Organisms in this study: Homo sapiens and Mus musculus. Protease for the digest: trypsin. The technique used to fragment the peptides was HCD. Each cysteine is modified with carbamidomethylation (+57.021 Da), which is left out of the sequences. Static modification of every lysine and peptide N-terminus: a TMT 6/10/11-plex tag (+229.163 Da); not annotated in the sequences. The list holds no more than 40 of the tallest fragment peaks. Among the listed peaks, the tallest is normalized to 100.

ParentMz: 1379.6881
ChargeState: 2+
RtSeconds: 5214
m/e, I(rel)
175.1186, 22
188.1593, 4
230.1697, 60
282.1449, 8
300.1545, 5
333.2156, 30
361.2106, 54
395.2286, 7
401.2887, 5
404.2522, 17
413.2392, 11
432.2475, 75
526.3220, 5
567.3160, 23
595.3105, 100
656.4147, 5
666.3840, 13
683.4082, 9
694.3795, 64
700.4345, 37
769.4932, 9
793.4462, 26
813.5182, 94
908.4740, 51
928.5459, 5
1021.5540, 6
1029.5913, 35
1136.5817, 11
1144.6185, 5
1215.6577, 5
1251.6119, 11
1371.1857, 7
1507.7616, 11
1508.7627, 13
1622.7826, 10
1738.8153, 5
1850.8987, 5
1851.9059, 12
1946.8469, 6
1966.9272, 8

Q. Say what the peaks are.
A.
| m/z | ion |
|---|---|
| 175.1186 | y1 +R |
| 401.2887 | y3 +LI |
| 700.4345 | y6 +PTT |
| 813.5182 | y7 +I |
| 928.5459 | y8 +D |
| 1029.5913 | y9 +T |
| 1144.6185 | y10 +D |
| 1215.6577 | y11 +A |
| 1507.7616 | y13 +EY |
| 1622.7826 | y14 +D |
| 1850.8987 | y16 +LD |
| 361.2106 | b1 +M |
| 432.2475 | b2 +A |
| 595.3105 | b3 +Y |
| 694.3795 | b4 +V |
| 793.4462 | b5 +V |
| 908.4740 | b6 +D |
| 1021.5540 | b7 +L |
| 1136.5817 | b8 +D |
| 1251.6119 | b9 +D |
| 683.4082 | y6-NH3 |
| 333.2156 | a1 |
| 404.2522 | a2 |
| 567.3160 | a3 |
| 666.3840 | a4 |
| 1371.1857 | precursor-NH3²⁺ |
| 282.1449 | int PTT-H2O |
| 300.1545 | int PTT |
| 413.2392 | int IPTT |
| 526.3220 | int PTTLI |
| 230.1697 | cleaved tag |
| 1508.7627 | y13 13C |

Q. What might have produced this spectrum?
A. {"MAYVVDLDDEYADTDIPTTLIR": "almost certain, 99%"}